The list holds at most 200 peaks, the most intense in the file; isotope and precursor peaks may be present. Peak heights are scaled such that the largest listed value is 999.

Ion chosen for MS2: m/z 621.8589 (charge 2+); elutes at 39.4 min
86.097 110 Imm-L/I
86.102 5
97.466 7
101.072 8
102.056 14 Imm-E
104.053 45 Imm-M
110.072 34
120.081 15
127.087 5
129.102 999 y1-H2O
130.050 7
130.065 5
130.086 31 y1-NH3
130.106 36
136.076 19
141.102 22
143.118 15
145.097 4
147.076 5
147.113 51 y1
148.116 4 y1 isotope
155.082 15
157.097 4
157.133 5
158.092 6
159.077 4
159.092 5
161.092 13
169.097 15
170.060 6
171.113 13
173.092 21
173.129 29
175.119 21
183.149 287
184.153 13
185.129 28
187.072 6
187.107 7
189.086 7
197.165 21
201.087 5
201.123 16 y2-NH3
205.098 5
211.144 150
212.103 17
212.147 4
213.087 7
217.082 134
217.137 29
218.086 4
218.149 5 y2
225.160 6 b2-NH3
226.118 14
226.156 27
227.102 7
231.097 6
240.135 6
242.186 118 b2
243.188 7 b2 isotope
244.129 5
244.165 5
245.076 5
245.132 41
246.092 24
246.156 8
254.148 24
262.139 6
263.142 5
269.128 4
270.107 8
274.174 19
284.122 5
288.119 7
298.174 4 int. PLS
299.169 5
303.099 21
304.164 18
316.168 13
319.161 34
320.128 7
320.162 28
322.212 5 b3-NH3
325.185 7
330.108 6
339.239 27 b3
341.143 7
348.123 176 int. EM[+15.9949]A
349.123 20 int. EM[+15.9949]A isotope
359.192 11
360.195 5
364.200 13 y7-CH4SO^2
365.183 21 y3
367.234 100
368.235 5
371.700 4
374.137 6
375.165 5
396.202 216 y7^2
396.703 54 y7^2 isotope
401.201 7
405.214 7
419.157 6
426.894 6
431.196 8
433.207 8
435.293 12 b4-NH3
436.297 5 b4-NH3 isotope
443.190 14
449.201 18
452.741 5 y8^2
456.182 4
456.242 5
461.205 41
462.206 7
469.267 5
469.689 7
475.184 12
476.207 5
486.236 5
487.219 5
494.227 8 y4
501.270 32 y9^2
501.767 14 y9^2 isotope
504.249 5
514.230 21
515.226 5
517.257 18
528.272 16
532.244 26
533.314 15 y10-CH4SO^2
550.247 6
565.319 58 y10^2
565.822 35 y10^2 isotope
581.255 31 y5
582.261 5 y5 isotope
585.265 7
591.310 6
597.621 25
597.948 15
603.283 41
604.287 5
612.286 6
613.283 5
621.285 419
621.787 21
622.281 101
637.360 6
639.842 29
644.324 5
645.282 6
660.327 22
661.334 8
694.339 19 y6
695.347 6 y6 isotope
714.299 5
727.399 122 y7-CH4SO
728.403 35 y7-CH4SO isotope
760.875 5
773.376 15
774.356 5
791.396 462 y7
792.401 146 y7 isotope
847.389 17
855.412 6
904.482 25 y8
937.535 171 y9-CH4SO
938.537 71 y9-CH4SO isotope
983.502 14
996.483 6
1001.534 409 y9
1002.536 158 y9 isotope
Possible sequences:
#1 IKPIPLSEM[+15.9949]AK | 99%
PTMs: oxidation on M9 | Error: -1.7 ppm | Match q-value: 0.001 | Neutral mass: 1241.703 Da | Order taken from the database: none

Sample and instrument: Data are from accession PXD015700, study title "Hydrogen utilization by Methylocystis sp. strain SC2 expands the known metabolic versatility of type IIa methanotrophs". The sample is from Methylocystis hydrogenophila. Sample details: strain: SC2; material: cells. The peptides come from proteins digested with trypsin. Recorded on Q Exactive.